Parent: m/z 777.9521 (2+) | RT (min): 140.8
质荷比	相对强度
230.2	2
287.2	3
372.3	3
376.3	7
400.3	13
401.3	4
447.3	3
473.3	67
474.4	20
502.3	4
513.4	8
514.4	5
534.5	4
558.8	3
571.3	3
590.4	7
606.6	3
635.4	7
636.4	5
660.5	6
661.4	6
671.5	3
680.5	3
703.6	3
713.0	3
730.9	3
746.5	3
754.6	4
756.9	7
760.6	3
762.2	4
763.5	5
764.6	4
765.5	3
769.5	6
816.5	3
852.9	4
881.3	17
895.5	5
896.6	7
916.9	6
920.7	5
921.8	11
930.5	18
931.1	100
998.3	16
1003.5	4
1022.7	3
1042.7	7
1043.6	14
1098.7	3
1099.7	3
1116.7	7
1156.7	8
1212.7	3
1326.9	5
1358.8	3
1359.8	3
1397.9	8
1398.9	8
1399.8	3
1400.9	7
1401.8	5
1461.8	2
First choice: (+229.16)-GLIFMETSAK(+229.16) (90%)
PTMs: a TMT 6/10/11-plex tag on the N-terminus and a TMT 6/10/11-plex tag on K10; Calculated monoisotopic mass: 1553.8893 Da; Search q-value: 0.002; Neutral mass: 1553.890 Da; Specificity: one end was not made by the enzyme; Residues the ladder does not order: M5-E6
Peak assignments:
400.3	b2
513.4	b3
1042.7	y7
376.3	y1
635.4	y4
660.5	b4
895.5	y6
920.7	b6
1003.5	b7-H2O
401.3	b2 13C
534.5	y3
372.3	a2
287.2	b1
746.5	y5-H2O
447.3	y2

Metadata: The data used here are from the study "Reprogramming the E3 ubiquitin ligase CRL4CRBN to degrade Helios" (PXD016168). Sample: Homo sapiens. Proteolytic enzyme: trypsin. Acquisition details: instrument Orbitrap Fusion Lumos, fragmentation CID. Expect fragment mass errors of up to 0.5 m/z.